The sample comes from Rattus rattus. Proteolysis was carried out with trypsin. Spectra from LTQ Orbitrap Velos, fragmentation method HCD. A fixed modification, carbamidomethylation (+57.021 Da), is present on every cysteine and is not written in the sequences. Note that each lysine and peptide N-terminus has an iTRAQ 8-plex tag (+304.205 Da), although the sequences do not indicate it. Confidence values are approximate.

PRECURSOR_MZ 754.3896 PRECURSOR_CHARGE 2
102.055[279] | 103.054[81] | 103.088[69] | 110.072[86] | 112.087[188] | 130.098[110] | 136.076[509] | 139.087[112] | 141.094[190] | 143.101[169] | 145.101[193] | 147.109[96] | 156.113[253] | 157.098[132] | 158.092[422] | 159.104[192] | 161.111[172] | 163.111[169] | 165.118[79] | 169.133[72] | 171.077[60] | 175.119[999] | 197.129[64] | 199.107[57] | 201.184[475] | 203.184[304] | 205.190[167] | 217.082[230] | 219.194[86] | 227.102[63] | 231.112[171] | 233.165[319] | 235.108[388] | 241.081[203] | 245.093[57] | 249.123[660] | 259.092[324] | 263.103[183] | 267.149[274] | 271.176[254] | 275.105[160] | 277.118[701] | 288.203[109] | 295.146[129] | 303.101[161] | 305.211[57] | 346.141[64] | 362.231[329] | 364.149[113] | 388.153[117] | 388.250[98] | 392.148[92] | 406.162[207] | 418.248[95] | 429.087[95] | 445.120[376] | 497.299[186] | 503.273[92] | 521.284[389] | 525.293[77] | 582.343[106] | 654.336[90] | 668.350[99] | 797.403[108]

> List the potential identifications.
TDFEEFFLR (0.99)

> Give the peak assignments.
175.119 (y1) | 288.203 (y2) | 582.343 (y4) | 521.284 (b2) | 668.350 (b3) | 797.403 (b4) | 158.092 (y1-NH3) | 271.176 (y2-NH3) | 418.248 (y3-NH3) | 503.273 (b2-H2O) | 388.153 (internal-FEE-H2O) | 392.148 (internal-DFE) | 406.162 (internal-FEE) | 102.055 (Imm-E) | 112.087 (Imm-R-NH3) | 305.211 (tag ion)